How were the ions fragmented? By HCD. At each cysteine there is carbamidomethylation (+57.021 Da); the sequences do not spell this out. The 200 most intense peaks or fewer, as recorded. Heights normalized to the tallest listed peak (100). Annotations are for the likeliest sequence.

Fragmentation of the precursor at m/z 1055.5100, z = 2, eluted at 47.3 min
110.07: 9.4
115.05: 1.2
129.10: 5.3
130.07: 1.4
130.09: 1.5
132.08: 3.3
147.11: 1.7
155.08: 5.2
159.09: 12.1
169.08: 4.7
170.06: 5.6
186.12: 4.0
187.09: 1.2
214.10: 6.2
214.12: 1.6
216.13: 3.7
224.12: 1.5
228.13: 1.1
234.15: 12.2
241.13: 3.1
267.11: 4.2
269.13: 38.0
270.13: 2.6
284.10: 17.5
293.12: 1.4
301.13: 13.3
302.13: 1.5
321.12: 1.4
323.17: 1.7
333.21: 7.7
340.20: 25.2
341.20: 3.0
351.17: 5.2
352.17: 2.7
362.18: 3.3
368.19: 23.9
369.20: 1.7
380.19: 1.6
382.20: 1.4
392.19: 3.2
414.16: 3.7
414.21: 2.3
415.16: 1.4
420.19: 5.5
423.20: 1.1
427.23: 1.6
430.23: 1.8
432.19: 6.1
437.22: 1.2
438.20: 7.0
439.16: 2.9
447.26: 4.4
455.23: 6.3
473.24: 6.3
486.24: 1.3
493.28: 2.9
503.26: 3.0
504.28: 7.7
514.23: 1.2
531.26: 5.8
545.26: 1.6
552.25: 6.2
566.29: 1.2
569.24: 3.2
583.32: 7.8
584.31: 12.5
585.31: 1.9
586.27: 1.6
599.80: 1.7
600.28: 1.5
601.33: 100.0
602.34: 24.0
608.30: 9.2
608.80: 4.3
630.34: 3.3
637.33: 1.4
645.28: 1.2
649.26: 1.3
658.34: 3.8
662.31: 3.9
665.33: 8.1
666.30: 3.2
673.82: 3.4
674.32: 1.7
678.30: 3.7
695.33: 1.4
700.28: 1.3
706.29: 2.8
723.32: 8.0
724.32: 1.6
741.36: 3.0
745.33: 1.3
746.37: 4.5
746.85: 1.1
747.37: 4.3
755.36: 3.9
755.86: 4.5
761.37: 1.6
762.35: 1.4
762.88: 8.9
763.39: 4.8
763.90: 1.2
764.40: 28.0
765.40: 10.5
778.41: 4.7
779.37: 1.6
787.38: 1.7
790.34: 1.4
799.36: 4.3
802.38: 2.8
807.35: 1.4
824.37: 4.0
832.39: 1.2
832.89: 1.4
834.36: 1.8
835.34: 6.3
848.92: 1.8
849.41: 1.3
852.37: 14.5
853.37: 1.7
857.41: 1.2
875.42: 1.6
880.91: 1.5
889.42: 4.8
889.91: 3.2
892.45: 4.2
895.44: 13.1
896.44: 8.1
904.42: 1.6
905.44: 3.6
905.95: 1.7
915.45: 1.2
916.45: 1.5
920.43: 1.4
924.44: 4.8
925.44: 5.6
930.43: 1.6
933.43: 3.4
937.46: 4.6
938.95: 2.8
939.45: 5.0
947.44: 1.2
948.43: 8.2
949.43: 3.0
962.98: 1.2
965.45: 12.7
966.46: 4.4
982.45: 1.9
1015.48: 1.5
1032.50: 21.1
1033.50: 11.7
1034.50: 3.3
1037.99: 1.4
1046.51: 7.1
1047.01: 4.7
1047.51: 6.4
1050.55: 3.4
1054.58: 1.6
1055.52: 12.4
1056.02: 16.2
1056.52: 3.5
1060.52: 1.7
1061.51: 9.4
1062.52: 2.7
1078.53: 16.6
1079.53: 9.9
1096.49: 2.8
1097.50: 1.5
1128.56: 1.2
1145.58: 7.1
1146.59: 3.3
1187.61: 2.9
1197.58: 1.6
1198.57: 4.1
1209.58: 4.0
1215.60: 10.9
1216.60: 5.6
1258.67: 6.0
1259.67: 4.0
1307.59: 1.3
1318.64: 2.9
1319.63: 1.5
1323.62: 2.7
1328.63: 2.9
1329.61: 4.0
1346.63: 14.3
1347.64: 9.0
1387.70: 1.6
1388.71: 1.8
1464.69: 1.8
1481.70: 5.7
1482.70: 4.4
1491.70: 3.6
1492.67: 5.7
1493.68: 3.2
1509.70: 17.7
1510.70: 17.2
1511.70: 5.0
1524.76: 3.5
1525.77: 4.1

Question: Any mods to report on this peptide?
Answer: Nope.

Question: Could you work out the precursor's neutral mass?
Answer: 2109.005 Da, found by subtracting 1.00728 from the m/z and multiplying the difference by 2.

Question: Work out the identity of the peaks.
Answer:
- y1 +K, 147.11
- y2 +S, 234.15
- y3 +V, 333.21
- y4 +N, 447.26
- y5 +G, 504.28
- y6 +P, 601.33
- y7 +Y, 764.40
- y8 +M, 895.44
- y9 +H, 1032.50
- y10 +L, 1145.58
- y11 +L, 1258.67
- y12 +E, 1387.70
- y13 +H, 1524.76
- y13²⁺, 762.88
- y15²⁺ +GD, 848.92
- y16²⁺ +L, 905.44
- b2 +WN, 301.13
- b3 +L, 414.21
- b5 +GD, 586.27
- b6 +H, 723.32
- b7 +E, 852.37
- b8 +L, 965.45
- b9 +L, 1078.53
- b10 +H, 1215.60
- b10²⁺, 608.30
- b11 +M, 1346.63
- b11²⁺, 673.82
- b12 +Y, 1509.70
- b12²⁺, 755.36
- b14²⁺ +PG, 832.39
- b15²⁺ +N, 889.42
- b16²⁺ +V, 938.95
- b17²⁺ +S, 982.45
- y1-H2O, 129.10
- y1-NH3, 130.09
- y2-H2O, 216.13
- y4-NH3, 430.23
- y6-H2O, 583.32
- y6-NH3, 584.31
- y9-NH3, 1015.48
- y10-NH3, 1128.56
- b2-NH3, 284.10
- b5-NH3, 569.24
- b6-NH3, 706.29
- b7-H2O, 834.36
- b7-NH3, 835.34
- b8-H2O, 947.44
- b8-NH3, 948.43
- b9-H2O, 1060.52
- b9-NH3, 1061.51
- b9-NH3²⁺, 531.26
- b10-H2O, 1197.58
- b10-NH3, 1198.57
- b10-NH3²⁺, 599.80
- b11-H2O, 1328.63
- b11-NH3, 1329.61
- b12-H2O, 1491.70
- b12-NH3, 1492.67
- b12-NH3²⁺, 746.85
- b15-NH3²⁺, 880.91
- b16-NH3²⁺, 930.43
- a6, 695.33
- a7, 824.37
- a8, 937.46
- a11, 1318.64
- a12, 1481.70
- parent-H2O²⁺, 1046.51
- parent²⁺, 1055.52
- int. PG, 155.08
- int. NV-CO, 186.12
- int. NV, 214.12
- int. NL, 228.13
- int. HE, 267.11
- int. PGN, 269.13
- int. HEL-H2O, 362.18
- int. PGNV, 368.19
- int. HEL, 380.19
- int. YPGN, 432.19
- int. GDHE, 439.16
- int. PGNVS, 455.23
- int. HELL, 493.28
- int. LHMY, 545.26
- H immonium, 110.07
- W immonium, 159.09
- int. PGN 13C, 270.13
- b2 13C, 302.13
- int. PGNV 13C, 369.20
- y6-NH3 13C, 585.31
- y6 13C, 602.34
- b10²⁺ 13C, 608.80
- b11²⁺ 13C, 674.32
- b12²⁺ 13C, 755.86
- y13²⁺ 13C, 763.39
- y13²⁺ 13C2, 763.90
- y7 13C, 765.40
- b7 13C, 853.37
- y8 13C, 896.44
- y16²⁺ 13C, 905.95
- b16²⁺ 13C, 939.45
- b8-NH3 13C, 949.43
- b8 13C, 966.46
- y9 13C, 1033.50
- y9 13C2, 1034.50
- parent-H2O²⁺ 13C, 1047.01
- parent-H2O²⁺ 13C2, 1047.51
- parent²⁺ 13C, 1056.02
- parent²⁺ 13C2, 1056.52
- b9-NH3 13C, 1062.52
- b9 13C, 1079.53
- y10 13C, 1146.59
- b10 13C, 1216.60
- y11 13C, 1259.67
- b11 13C, 1347.64
- y12 13C, 1388.71
- a12 13C, 1482.70
- b12-NH3 13C, 1493.68
- b12 13C, 1510.70
- b12 13C2, 1511.70
- y13 13C, 1525.77

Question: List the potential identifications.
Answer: WNLGDHELLHMYPGNVSK
Reliability: 99%

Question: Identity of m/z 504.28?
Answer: m/z 504.28 represents y5, namely the last 5 residues (GNVSK), charge 1+.

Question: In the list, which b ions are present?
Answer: b2, b3, b5, b6, b7, b8, b9, b10, b11, b12, b14, b15, b16 and b17.

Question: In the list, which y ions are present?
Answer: y1, y2, y3, y4, y5, y6, y7, y8, y9, y10, y11, y12, y13, y15 and y16.

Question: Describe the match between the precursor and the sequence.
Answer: The m/z calculates to 1055.5124, so the error is -2.2 ppm.